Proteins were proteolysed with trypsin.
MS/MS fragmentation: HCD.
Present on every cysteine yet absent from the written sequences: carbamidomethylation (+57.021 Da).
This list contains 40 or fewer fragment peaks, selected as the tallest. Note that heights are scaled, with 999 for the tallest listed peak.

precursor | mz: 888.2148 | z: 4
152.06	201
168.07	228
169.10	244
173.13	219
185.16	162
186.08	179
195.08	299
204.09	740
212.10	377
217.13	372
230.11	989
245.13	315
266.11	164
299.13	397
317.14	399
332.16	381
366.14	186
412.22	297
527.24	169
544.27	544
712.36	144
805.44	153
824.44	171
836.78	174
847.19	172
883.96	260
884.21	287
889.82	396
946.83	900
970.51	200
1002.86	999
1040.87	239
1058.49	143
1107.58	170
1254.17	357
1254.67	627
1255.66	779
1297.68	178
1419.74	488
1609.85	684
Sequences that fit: {"TQSLNPAPFSPLTAQQMKPEKPSTLQRPQETV": "90%"}
Calculated monoisotopic mass: 3548.8297 Da
Precursor error: +0.1 ppm
Matched intensity: 76%
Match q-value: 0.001
Order taken from the database: T1-Q2, P8-F9, P11-K18, P19-K21, P22-V32
Peak identities: y11 (1255.66); y14 (1609.85); y14(2+) (805.44); y22(2+) (1254.17); y23(2+) (1297.68); y25(2+) (1419.74); y25(3+) (946.83); y26(3+) (970.51); y27(3+) (1002.86); y28(3+) (1040.87); y30(3+) (1107.58); b2 (230.11); b3 (317.14); b5 (544.27); b7 (712.36); b2-H2O (212.10); b3-H2O (299.13); b4-H2O (412.22); b5-NH3 (527.24); precursor-NH3(4+) (883.96); internal PA (169.10); internal PF-CO (217.13); internal PF (245.13); internal PFS (332.16); precursor-NH3(4+)+i (884.21); y22(2+)+i (1254.67)